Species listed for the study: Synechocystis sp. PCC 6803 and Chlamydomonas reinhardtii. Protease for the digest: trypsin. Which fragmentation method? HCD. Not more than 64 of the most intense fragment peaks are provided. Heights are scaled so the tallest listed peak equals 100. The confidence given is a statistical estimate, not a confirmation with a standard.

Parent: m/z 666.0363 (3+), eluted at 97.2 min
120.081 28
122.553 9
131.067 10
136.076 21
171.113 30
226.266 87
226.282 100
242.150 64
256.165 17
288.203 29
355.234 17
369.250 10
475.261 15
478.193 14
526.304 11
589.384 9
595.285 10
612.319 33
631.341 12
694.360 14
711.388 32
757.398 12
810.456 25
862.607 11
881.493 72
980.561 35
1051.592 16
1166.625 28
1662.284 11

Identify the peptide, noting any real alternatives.
VAALLAAGYDAVAVVHTAAGR
Conf.: 99%
Runners-up: -

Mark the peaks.
* 136.076 = immonium Y
* 171.113 = b2
* 242.150 = b3
* 256.165 = internal AAL
* 355.234 = b4
* 369.250 = internal AALL
* 475.261 = y5
* 526.304 = y11++
* 612.319 = y6
* 694.360 = y7-NH3
* 711.388 = y7
* 810.456 = y8
* 881.493 = y9
* 980.561 = y10
* 1051.592 = y11
* 1166.625 = y12

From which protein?
Uncharacterized protein (CHLRE_02g088050v5, A0A2K3E136, Chlamydomonas reinhardtii), residues 21 to 41.

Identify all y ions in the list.
y5, y6, y7, y8, y9, y10, y11 and y12.

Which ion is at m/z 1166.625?
Peak m/z 1166.625 -> y12: the last 12 residues (DAVAVVHTAAGR), charge 1+.

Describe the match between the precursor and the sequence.
Error in ppm: -1.5 (calculated m/z 666.0373).